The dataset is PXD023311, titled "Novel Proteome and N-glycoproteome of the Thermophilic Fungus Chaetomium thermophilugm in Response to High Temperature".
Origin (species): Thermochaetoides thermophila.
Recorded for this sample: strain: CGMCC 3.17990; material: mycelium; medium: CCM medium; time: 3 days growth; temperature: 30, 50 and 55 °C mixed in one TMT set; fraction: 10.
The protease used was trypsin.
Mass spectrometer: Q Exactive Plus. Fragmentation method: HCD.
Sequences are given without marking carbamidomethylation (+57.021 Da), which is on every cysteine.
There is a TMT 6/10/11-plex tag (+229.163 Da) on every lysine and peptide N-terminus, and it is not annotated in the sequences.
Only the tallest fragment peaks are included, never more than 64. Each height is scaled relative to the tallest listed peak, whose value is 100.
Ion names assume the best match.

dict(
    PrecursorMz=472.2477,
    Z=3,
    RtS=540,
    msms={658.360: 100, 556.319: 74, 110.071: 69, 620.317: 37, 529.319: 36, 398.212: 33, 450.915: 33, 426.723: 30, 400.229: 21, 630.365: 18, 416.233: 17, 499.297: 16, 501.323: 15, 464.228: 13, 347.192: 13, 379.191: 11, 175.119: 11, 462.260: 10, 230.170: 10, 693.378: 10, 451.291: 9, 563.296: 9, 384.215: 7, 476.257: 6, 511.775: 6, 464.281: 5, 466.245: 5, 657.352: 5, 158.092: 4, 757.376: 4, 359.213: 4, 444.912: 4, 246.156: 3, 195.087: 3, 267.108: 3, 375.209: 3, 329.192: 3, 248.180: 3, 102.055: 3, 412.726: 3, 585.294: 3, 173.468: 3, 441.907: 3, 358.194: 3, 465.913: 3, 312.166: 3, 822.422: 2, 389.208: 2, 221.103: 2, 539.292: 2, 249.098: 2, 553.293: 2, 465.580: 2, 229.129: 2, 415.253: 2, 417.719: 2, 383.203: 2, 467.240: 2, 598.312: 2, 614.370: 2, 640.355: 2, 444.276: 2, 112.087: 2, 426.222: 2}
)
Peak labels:
175.119: y(1) +R
246.156: y(2) +A
464.228: y(4) +AM[+15.9949]
563.296: y(5) +V
620.317: y(6) +G
757.376: y(7) +H
379.191: y(7)^2
359.213: b(1) +E
416.233: b(2) +G
529.319: b(3) +I
658.360: b(4) +E
398.212: b(5)^2 +H
426.723: b(6)^2 +G
476.257: b(7)^2 +V
511.775: b(8)^2 +A
585.294: b(9)^2 +M[+15.9949]
158.092: y(1)-NH3
229.129: y(2)-NH3
329.192: y(3)-CH4SO
400.229: y(4)-CH4SO
499.297: y(5)-CH4SO
556.319: y(6)-CH4SO
693.378: y(7)-CH4SO
347.192: y(7)-CH4SO^2
822.422: y(8)-CH4SO
640.355: b(4)-H2O
389.208: b(5)-H2O^2
417.719: b(6)-H2O^2
501.323: a(3)
630.365: a(4)
450.915: prec-CH4SO^3
466.245: prec-H2O^3
195.087: internal HG
249.098: internal EH-H2O
267.108: internal EH
102.055: immonium E
110.071: immonium H
112.087: immonium R-NH3
230.170: tag ion
Matches:
- EGIEHGVAM[+15.9949]AR: 0.99
Elemental formula: C56[13C]4H100N17[15N]O19S
Calculated monoisotopic mass: 1413.7237 Da
Share of listed intensity explained: 89%
Bonds covered: 10 of 10
Protein match: MICOS complex subunit (CTHT_0053080, G0SDV0)
Species: Chaetomium thermophilum
Neutral mass: 1413.721 Da